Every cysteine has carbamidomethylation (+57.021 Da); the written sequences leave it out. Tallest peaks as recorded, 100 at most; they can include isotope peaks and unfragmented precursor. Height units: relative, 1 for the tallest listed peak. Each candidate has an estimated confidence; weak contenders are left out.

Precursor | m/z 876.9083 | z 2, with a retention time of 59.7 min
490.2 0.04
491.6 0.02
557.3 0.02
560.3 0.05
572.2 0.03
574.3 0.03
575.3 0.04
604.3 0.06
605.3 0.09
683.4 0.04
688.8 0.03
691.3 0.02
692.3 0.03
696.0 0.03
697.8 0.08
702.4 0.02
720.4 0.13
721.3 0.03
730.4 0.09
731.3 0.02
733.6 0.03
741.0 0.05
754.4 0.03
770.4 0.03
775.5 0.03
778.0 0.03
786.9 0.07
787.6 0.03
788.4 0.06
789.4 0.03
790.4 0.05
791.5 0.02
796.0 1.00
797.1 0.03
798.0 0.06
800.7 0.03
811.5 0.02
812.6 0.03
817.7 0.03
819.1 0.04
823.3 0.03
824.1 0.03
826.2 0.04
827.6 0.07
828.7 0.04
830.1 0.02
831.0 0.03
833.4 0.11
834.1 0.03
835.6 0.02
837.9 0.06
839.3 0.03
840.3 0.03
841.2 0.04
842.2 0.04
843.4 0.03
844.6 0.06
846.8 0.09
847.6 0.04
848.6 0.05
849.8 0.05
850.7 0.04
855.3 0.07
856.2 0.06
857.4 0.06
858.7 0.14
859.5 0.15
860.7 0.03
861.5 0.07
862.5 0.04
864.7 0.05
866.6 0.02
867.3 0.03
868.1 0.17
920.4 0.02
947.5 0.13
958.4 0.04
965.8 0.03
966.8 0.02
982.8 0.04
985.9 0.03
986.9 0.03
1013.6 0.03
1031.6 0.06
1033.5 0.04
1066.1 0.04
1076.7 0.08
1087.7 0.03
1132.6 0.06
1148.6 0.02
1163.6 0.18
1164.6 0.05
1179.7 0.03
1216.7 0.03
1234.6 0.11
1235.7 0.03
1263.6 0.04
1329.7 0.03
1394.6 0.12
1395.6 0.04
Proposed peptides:
#1 TGSICASENIN(+0.98)DTLTR	confident
Modified residues: deamidation on N11
Precursor error: +1.4 ppm
Intensity explained: 25%
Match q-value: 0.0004
Source protein: FRAS1-related extracellular matrix protein 2 (FREM2, Q5SZK8)
Position in protein: 2417-2432
Observed mass: 1751.802 Da
Identified fragments:
- 490.2: y4
- 605.3: y5
- 720.4: y6
- 833.4: y7
- 947.5: y8
- 1163.6: y10
- 1234.6: y11
- 1394.6: y12
- 920.4: b9
- 1033.5: b10
- 1263.6: b12
- 702.4: y6-H2O
- 572.2: b6-H2O
- 788.4: b8-H2O
- 868.1: precursor-H2O²⁺
- 721.3: y6 M+1
- 789.4: b8-H2O M+1
- 1164.6: y10 M+1
- 1235.7: y11 M+1
- 1395.6: y12 M+1

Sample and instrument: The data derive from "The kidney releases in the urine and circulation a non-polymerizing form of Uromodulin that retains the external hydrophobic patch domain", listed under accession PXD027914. This one is from Homo sapiens. Experimental condition: method: Orbitrap Fusion Lumos, trypsin digest, CID. The protease here was trypsin. Precursors were fragmented using CID. Low-resolution MS/MS; allow 0.5 m/z on fragment masses.